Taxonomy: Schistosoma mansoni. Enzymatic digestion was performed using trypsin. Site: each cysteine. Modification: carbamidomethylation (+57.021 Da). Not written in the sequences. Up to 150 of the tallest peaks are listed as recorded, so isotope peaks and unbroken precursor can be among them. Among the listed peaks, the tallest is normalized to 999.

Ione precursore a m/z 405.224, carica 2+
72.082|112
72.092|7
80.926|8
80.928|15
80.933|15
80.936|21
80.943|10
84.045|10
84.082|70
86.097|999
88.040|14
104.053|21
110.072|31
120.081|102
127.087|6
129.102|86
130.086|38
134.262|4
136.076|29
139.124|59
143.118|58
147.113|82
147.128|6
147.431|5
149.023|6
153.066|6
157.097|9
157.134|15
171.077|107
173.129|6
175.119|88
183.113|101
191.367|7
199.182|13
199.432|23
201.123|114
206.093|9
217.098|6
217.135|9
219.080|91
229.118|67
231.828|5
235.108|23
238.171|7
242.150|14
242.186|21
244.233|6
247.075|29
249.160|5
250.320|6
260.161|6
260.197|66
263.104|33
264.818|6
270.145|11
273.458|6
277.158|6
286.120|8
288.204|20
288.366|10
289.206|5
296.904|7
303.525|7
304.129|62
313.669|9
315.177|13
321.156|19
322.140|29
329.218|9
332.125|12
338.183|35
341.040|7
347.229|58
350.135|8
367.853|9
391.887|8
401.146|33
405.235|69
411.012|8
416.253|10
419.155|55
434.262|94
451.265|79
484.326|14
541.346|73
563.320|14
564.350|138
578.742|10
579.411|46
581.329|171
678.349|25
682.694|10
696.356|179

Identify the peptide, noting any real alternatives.
LDFSSLK (99%)

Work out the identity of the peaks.
y(1) 147.11 | y(2) 260.20 | y(3) 347.23 | y(4) 434.26 | y(5) 581.33 | y(6) 696.36 | b(2) 229.12 | y(1)-H2O 129.10 | y(1)-NH3 130.09 | y(2)-H2O 242.19 | y(3)-H2O 329.22 | y(4)-H2O 416.25 | y(5)-H2O 563.32 | y(6)-H2O 678.35 | a(2) 201.12 | internal FS-H2O 217.10 | internal FS 235.11 | internal DF 263.10 | internal FSS-H2O 304.13 | internal FSS 322.14 | internal DFS-H2O 332.13 | internal DFS 350.14 | imm(K-NH3) 84.08 | imm(L/I) 86.10 | imm(D) 88.04 | imm(F) 120.08